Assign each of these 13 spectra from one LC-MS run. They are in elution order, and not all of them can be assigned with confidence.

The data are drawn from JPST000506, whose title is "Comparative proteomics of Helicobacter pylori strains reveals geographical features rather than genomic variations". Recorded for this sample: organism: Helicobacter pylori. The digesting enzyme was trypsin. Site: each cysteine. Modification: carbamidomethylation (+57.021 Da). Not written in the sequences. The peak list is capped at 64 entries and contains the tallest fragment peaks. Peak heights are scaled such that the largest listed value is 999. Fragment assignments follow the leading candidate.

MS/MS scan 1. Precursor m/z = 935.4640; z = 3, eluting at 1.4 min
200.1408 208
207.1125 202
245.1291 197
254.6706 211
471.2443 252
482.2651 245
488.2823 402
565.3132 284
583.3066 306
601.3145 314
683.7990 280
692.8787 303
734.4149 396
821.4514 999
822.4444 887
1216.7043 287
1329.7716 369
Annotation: y4 (488.2823), y6 (734.4149), y7 (821.4514), b6 (601.3145), b6-H2O (583.3066)
Peptide call: TSIEVALAYADDYNENTLSFVNNIK (60%)

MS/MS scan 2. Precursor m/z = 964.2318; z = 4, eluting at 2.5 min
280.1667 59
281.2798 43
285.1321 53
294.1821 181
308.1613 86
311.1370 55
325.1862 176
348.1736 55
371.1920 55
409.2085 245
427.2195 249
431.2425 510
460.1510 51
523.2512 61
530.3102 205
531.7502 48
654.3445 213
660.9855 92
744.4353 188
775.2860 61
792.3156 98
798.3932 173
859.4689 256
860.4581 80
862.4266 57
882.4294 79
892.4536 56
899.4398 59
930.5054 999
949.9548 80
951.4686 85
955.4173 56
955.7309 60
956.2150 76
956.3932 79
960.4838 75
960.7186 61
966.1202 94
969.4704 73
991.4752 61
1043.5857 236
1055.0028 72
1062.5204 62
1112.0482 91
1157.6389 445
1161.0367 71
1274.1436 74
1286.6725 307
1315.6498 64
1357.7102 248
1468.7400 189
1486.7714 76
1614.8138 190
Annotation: y2 (294.1821), y3 (431.2425), y4 (530.3102), y6 (744.4353), y7 (859.4689), y8 (930.5054), y9 (1043.5857), y10 (1157.6389), y11 (1286.6725), y12 (1357.7102), y14 (1614.8138), y13-NH3 (1468.7400), b3-H2O (325.1862), b4-NH3 (427.2195), b6-NH3 (654.3445), b8-H2O (882.4294), b9-H2O (969.4704), b15-H2O(2+) (798.3932), b16-H2O(2+) (862.4266), b18-NH3(2+) (991.4752), b19-H2O(2+) (1055.0028), b20-NH3(2+) (1112.0482), int QIE (371.1920)
Peptide call: QTITNLDNSIAHFGTQEQQIEQAENIADTLVHFK (55%); alternatively ETITNLNNSIAHFGTQEQQIEQAENIADTLVHFK (35%)
More than one sequence is compatible with the scan.

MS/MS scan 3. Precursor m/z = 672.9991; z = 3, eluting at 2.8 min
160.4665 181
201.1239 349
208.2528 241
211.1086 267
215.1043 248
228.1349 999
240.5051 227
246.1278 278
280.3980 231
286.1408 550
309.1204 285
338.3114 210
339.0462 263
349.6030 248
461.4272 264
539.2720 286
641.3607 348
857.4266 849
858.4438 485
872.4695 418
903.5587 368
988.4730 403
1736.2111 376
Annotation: y5 (641.3607), y7 (857.4266), y8 (988.4730), b2 (228.1349), b2-NH3 (211.1086), int GID (286.1408)
Peptide call: VQVMGIDAGGTMTDTFFVK (60%)

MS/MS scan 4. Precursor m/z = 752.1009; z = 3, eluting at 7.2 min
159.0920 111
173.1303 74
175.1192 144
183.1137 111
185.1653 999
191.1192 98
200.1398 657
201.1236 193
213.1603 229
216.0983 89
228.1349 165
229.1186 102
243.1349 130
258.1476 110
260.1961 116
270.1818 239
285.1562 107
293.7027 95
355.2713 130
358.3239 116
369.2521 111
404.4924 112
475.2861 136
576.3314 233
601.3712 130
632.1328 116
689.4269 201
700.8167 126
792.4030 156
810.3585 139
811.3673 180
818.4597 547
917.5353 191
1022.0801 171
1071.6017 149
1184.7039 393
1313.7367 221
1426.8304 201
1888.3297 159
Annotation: y1 (175.1192), y5 (601.3712), y10 (1184.7039), y11 (1313.7367), y12 (1426.8304), b2 (213.1603), b3 (270.1818), b15-H2O(2+) (818.4597), a2 (185.1653), int IS-CO (173.1303), int IS-H2O (183.1137), int IN-CO (200.1398), int IS (201.1236), int IN (228.1349), int LD (229.1186), int LE (243.1349), int GIN (285.1562)
Peptide call: LVGINISMLELLDNKLEIAR (90%)

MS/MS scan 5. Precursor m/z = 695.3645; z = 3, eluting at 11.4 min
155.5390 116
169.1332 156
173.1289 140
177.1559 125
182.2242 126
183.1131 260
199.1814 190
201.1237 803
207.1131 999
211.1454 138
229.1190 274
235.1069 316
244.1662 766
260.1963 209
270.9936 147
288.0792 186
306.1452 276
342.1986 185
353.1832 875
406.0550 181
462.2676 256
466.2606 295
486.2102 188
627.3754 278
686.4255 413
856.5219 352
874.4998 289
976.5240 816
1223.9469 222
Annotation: y3(2+) (183.1131), y4 (462.2676), y9 (976.5240), b2 (235.1069), b3 (306.1452), y2-NH3 (201.1237), a2 (207.1131)
Peptide call: SFALGLMQIM(+15.99)PFNVGPFAK (45%); alternatively SFALGLM(+15.99)QIMPFNVGPFAK (45%)
Same sequence; the site is what is uncertain.

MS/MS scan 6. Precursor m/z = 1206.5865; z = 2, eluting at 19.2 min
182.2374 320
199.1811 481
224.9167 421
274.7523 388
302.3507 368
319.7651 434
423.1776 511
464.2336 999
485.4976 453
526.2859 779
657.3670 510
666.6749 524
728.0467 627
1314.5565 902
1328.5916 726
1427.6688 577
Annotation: y4 (464.2336), y11 (1314.5565), y12 (1427.6688), b5-H2O (526.2859)
Peptide call: DTITLLEQAINYCDNAITESK (30%); alternatively DTLTLLEQAINYCDNAITESK (30%)
These differ only by I and L, which have the same mass.

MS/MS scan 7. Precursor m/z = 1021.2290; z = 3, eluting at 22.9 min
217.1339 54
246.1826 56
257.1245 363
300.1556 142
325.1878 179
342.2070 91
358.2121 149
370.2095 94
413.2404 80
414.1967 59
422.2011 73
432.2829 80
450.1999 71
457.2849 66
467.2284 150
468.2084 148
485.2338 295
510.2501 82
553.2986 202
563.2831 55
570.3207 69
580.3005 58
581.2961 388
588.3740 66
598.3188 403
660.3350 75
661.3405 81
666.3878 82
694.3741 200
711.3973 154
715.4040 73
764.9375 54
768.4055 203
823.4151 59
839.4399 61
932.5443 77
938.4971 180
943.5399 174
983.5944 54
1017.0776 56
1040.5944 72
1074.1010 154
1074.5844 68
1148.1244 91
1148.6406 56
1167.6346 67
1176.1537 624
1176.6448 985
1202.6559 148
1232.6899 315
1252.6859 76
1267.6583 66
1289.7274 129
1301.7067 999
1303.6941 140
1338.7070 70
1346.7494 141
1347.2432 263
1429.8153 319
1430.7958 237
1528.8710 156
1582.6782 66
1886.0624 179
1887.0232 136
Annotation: y2 (246.1826), y4 (432.2829), y6 (588.3740), y10 (932.5443), y14 (1301.7067), y15 (1429.8153), y15(2+) (715.4040), y16 (1528.8710), y16(2+) (764.9375), y19 (1886.0624), y19(2+) (943.5399), y20(2+) (1017.0776), y21(2+) (1074.1010), y23(2+) (1176.1537), y24(2+) (1232.6899), y26(2+) (1346.7494), b3 (257.1245), b4 (370.2095), b5 (485.2338), b6 (598.3188), b7 (711.3973), y23-NH3(2+) (1167.6346), b5-H2O (467.2284), b5-NH3 (468.2084), b6-H2O (580.3005), b6-NH3 (581.2961), b7-NH3 (694.3741), int ALD (300.1556), int PFI (358.2121), int ALDL (413.2404), int NALD (414.1967), int PFIV (457.2849), y26(2+) isotope (1347.2432)
Peptide call: ANALDLIGFNFPFIVKPSNAGSSLGVSVVK (98%)

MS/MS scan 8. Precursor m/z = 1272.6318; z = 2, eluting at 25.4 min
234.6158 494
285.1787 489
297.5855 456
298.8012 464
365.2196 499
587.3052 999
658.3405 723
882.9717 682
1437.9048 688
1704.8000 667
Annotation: y3 (365.2196), b5 (587.3052), b6 (658.3405)
Peptide call: AQLHHAIMSASSVIEEVFNDFAK (60%)

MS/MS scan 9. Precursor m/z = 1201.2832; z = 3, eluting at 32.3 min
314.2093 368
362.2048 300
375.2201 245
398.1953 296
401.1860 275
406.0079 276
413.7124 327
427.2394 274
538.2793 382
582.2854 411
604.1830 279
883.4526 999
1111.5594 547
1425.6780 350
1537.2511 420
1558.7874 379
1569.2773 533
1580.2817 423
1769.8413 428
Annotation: y4 (362.2048), y6 (582.2854), y9 (883.4526), y11 (1111.5594), y14 (1425.6780), y17 (1769.8413), b3 (314.2093), b4-H2O (427.2394)
Peptide call: IISMSPPSSGGTHLIQILNVMENADLSTLGYGASK (60%)

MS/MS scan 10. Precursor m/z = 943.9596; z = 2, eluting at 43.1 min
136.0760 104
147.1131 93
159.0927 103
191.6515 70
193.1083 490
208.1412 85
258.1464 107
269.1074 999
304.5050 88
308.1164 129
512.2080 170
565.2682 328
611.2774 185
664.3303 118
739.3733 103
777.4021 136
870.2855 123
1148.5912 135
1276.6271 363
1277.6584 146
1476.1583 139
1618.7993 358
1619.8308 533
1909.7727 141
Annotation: y1 (147.1131), y5 (565.2682), y6 (664.3303), y7 (777.4021), y12 (1276.6271), y15 (1618.7993), b2 (269.1074), b4 (512.2080), b5 (611.2774), y2-H2O (258.1464), b3-H2O (308.1164), imm W (159.0927)
Peptide call: HMGWVEAADLIVSAMEK (90%)

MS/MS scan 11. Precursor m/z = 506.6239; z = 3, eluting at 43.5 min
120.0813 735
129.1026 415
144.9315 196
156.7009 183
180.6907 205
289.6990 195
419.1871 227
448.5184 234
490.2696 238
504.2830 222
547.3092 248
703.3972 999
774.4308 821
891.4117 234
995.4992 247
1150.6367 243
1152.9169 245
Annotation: y5 (547.3092), y7 (703.3972), y8 (774.4308), a2 (129.1026), imm F (120.0813)
Peptide call: VGFVDIIAGVTVAEK (60%)

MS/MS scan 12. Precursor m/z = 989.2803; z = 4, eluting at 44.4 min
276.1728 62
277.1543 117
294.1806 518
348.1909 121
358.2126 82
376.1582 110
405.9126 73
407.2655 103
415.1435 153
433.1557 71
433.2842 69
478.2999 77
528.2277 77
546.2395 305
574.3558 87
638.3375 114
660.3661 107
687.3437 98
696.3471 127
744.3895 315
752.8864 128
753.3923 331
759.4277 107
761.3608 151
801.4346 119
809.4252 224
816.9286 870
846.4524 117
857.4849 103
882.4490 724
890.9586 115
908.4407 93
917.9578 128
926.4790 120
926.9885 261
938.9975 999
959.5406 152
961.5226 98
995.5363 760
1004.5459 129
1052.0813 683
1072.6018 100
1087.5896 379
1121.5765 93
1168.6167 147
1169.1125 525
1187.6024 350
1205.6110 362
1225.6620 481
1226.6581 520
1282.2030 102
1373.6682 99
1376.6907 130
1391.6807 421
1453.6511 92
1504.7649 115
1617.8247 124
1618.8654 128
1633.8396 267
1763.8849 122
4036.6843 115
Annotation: y2 (294.1806), y3 (407.2655), y10 (1168.6167), y14(2+) (816.9286), y15 (1763.8849), y15(2+) (882.4490), y16(2+) (938.9975), y17(2+) (995.5363), y18(2+) (1052.0813), y19(2+) (1087.5896), y20(2+) (1169.1125), y21(2+) (1225.6620), y22(2+) (1282.2030), b4 (433.1557), b5 (546.2395), b7 (761.3608), b11 (1205.6110), b12 (1391.6807), b12(2+) (696.3471), b13 (1504.7649), b13(2+) (752.8864), b14 (1617.8247), b14(2+) (809.4252), b15(2+) (890.9586), b16(2+) (926.4790), y2-NH3 (277.1543), b4-H2O (415.1435), b5-H2O (528.2277), b11-H2O (1187.6024), b12-H2O (1373.6682), b12-H2O(2+) (687.3437), b16-NH3(2+) (917.9578), int IFS (348.1909), int PIF (358.2126), b16(2+) isotope (926.9885)
Peptide call: ESTDISKPIFSWILYALLLMGFFISARSVCTLFK (90%)

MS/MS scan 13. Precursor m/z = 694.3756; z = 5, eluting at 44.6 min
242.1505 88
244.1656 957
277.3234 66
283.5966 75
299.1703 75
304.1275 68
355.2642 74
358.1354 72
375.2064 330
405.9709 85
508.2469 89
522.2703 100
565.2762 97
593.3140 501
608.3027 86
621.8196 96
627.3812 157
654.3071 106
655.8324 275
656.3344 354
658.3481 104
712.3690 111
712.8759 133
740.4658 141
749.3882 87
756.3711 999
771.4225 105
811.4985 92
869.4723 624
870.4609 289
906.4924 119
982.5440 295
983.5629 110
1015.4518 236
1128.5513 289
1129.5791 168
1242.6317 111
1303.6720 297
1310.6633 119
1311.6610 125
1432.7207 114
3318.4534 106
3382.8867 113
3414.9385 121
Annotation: y2 (244.1656), y3 (375.2064), y4 (522.2703), y5 (593.3140), y6 (756.3711), y8 (982.5440), y11 (1303.6720), b3 (358.1354), b10 (1128.5513), b16(2+) (870.4609), b12-H2O (1310.6633), b12-H2O(2+) (655.8324), b13-H2O(2+) (712.3690), int LQ (242.1505), int IAN (299.1703), b12-H2O(2+) isotope (656.3344), b13-H2O(2+) isotope (712.8759), b12-H2O isotope (1311.6610)
Peptide call: NNESEKLEALLSLIANALLQSSFLLYAFMPK (90%)